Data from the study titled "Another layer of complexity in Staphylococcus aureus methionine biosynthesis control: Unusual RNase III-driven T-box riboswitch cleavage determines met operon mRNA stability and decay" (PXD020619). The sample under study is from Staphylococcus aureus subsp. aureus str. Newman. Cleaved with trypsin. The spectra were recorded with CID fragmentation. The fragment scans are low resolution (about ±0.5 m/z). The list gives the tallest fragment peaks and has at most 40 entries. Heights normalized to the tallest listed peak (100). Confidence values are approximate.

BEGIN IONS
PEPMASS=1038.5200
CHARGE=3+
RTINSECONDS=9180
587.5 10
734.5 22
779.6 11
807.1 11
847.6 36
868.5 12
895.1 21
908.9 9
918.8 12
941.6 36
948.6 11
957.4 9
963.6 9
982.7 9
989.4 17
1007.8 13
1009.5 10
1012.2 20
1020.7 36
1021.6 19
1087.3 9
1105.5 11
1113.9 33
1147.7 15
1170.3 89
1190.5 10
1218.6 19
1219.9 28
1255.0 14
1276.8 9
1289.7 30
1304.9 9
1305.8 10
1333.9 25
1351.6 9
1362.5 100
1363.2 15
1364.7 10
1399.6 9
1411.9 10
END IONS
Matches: {"GYAVGGGNVLNVVC[Carbamidomethyl]DLTIAADNAIFGQTGPK with a sodium ion in place of a proton (+21.982 Da) (unlocalised)": "fairly high"}
Peak labels: 587.5 (y6), 734.5 (y7), 847.6 (y8), 918.8 (y9), 948.6 (b19^2 or y18-H2O^2), 957.4 (y18^2), 1113.9 (y21^2), 1147.7 (y11), 1170.3 (y22^2), 1218.6 (y12), 1219.9 (y23^2), 1276.8 (y24^2), 1289.7 (y13), 1333.9 (y26^2), 1362.5 (y27^2), 1411.9 (y28^2)